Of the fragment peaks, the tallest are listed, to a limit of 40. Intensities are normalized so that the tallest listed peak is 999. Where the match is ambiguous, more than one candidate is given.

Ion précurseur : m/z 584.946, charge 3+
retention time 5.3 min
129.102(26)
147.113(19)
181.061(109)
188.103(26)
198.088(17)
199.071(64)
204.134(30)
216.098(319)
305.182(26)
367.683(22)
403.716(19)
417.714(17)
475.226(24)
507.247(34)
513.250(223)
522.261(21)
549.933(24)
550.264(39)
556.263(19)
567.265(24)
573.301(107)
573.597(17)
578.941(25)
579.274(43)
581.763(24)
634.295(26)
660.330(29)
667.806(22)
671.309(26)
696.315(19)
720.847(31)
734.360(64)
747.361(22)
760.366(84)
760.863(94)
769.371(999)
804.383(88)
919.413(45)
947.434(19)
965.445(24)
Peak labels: y1 +K (147.113), y2 +G (204.134), y3 +T (305.182), y6 +PGN (573.301), y7 +S (660.330), y8 +S (747.361), y9 +G (804.383), y10 +D (919.413), y13²⁺ +REH (671.309), y14²⁺ +V (720.847), y15²⁺ +P (769.371), y15³⁺ (513.250), b2 +SQ (216.098), b7²⁺ (417.714), b8²⁺ +D (475.226), b13²⁺ (667.806), y1-H2O (129.102), y15-H2O²⁺ (760.366), y15-NH3²⁺ (760.863), b2-H2O (198.088), b2-NH3 (199.071), b11-H2O²⁺ (581.763), a2 (188.103), precursor-H2O³⁺ (578.941), precursor-NH3³⁺ (579.274), internal-PVREHD (734.360)
Sequences that fit:
  SQPVREHDGSSPGNTGK (near certain)
Formula: C70H113N25O28; Monoisotopic mass: 1751.8187 Da; Bond coverage: 12 of 16; From protein: Zinc finger and BTB domain-containing protein 38 (ZBTB38, Q8NAP3); Protein positions: 234-250; Species: Homo sapiens

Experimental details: Sample origin: Homo sapiens. Experimental condition: strain: U2OS; treatment: untreated; time: 0 h; extract: His10-SUMO-2 conjugate purification (denaturing). The proteins were cleaved with trypsin. Fragmentation technique: HCD.